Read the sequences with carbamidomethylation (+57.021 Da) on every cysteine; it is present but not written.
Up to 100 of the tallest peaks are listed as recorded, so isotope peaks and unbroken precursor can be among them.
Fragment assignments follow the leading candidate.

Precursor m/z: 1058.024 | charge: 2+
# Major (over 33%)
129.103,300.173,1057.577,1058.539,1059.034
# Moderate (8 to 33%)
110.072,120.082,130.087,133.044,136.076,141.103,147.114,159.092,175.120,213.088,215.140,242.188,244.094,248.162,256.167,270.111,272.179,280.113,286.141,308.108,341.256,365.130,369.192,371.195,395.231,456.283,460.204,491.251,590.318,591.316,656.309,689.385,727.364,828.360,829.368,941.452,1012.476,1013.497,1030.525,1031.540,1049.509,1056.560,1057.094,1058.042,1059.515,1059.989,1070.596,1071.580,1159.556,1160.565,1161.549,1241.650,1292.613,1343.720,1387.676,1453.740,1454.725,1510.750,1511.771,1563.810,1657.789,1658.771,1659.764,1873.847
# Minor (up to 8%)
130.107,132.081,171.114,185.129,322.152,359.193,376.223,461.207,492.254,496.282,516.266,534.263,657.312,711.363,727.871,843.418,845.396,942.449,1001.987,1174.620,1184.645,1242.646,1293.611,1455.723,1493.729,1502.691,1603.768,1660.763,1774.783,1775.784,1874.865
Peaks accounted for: y1 +K at 147.11; y2 +T at 248.16; y3 +F at 395.23; y4 +T at 496.28; y5 +C at 656.31; y7 +GD at 828.36; y8 +L at 941.45; y9 +A at 1012.48; y10 +F at 1159.56; y15 at 1659.76; y16 +D at 1774.78; y17 +V at 1873.85; b2 +LK at 242.19; b3 +V at 341.26; b4 +D at 456.28; b8 at 843.42; b11 +IFA at 1174.62; y1-18 at 129.10; y1-17 at 130.09; b7-18 at 711.36; prec-17^2 at 1049.51; internal-LGD at 286.14; imm F at 120.08; imm C(cam) at 133.04; y1-18 13C at 130.11; y5 13C at 657.31; y7 13C at 829.37; y8 13C at 942.45; y10 13C at 1160.57; y15 13C at 1660.76; y16 13C at 1775.78; y17 13C at 1874.87
ID: LKVDGTDNIFALGDCTFTK [90%]
Chemical formula: C93H147N23O31S; Theoretical neutral mass: 2114.0354 Da; Bond coverage: 13 of 18; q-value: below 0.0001; Protein: NADH:ubiquinone reductase (non-electrogenic) (NDE1, Q5AEC9); Residues: 425-443; Taxon: Candida albicans; Neutral mass: 2114.033 Da; Order not shown by the fragments: L1-K2, G5-N8, G13-D14
Probable second peptide in the scan: IWCFGPDGNGPNLVVDQTK, charge 2, m/z 1059.02; its peaks: b2 at 300.17; y3 at 376.22; b3 at 460.20; y4 at 491.25; y5 at 590.32; y6 at 689.39; y10 at 1070.60; y12 at 1241.65; y14 at 1453.74; y15 at 1510.75

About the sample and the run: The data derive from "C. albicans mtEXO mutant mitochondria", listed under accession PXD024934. The sample was taken from Candida albicans. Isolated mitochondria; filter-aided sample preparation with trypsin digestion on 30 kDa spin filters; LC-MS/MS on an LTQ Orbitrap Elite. Sample details: material: isolated mitochondria; extract: FASP trypsin digest. For digestion, trypsin was used. Spectra were recorded on LTQ Orbitrap Elite using HCD fragmentation.